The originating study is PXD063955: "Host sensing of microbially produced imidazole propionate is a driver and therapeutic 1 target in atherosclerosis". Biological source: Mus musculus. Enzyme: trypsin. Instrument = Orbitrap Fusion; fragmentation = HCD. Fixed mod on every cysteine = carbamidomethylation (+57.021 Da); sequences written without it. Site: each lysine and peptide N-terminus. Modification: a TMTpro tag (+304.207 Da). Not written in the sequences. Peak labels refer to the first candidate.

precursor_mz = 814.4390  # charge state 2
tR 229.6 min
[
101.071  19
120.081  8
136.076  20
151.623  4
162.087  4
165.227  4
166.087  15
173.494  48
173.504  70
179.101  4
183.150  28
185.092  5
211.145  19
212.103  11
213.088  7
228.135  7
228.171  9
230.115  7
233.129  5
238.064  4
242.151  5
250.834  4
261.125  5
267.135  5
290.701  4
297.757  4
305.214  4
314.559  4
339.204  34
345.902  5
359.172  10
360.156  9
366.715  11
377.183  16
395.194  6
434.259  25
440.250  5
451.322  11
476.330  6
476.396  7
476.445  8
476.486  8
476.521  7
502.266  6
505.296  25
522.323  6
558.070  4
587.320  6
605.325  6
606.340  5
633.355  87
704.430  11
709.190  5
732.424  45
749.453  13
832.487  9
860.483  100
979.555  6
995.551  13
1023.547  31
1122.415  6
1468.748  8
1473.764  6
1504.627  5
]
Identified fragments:
mz,ion
860.483,b5
633.355,b3
732.424,b4
339.204,PLQ internal
1023.547,b6
183.150,PL-CO internal
434.259,b1
505.296,b2
136.076,Y immonium
101.071,Q immonium
211.145,PL internal
377.183,y3-H2O
166.087,y1
995.551,a6
704.430,a4
212.103,QT-H2O internal
832.487,a5
120.081,F immonium
228.135,QV internal
230.115,QT internal
502.266,QYPL internal
395.194,y3
587.320,y5-H2O
440.250,PLQT internal
242.151,LQ internal
267.135,y2
233.129,YP-CO internal
261.125,YP internal
305.214,cleaved tag
Sequence: EAQVQYPLQTF
Confidence: very strong, 99%
Precursor mass error: +3.5 ppm
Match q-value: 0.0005
Protein match: Asparagine synthetase [glutamine-hydrolyzing] (Asns, Q61024)
Position in protein: 276-286
Measured neutral mass: 1626.863 Da
Order not shown by the fragments: P7-L8